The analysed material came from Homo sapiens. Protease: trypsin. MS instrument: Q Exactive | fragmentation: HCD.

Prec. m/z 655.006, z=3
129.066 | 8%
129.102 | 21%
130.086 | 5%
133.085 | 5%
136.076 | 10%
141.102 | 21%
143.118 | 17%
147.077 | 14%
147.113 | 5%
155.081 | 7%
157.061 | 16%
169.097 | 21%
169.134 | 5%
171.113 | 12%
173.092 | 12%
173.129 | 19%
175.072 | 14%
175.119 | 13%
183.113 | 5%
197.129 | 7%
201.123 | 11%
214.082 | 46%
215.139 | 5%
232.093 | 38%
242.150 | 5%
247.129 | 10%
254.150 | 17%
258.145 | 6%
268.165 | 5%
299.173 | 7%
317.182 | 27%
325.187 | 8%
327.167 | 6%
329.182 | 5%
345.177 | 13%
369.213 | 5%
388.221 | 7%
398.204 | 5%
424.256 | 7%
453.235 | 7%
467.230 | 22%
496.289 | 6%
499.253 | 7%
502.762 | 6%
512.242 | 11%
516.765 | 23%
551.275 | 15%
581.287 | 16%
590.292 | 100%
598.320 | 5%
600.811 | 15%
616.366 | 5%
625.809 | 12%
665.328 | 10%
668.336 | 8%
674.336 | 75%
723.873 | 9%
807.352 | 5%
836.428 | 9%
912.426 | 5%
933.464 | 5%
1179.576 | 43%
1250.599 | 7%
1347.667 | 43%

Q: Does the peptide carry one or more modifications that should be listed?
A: Negative.

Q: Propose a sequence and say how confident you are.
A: SSGLATVPAPGLERDHGAVE
Probability: 99%

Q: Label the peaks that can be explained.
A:
129.066 → GA internal
141.102 → PA-CO internal
143.118 → GL-CO internal
147.077 → a2
155.081 → PG internal
157.061 → b2-H2O
169.097 → PA internal
169.134 → VP-CO internal
171.113 → GL internal
173.092 → AT internal
173.129 → TV-CO internal
175.072 → b2
183.113 → TV-H2O internal
197.129 → VP internal
201.123 → TV internal
214.082 → b3-H2O
232.093 → b3
242.150 → GLA internal
247.129 → y2
258.145 → SGL internal
268.165 → VPA internal
317.182 → a4
327.167 → b4-H2O
329.182 → SGLA internal
345.177 → b4
369.213 → ATVP internal
398.204 → b5-H2O
499.253 → b6-H2O
512.242 → y5
581.287 → y11-H2O^2
590.292 → y11^2
598.320 → b7-H2O
625.809 → y12^2
665.328 → y13-H2O^2
668.336 → PGLERD internal
674.336 → y13^2
723.873 → y14^2
912.426 → y8
1179.576 → y11
1347.667 → y13

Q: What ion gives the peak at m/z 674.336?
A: Ion: y13^2. m/z: 674.336. Corresponds to the last 13 residues (PAPGLERDHGAVE), charge 2+.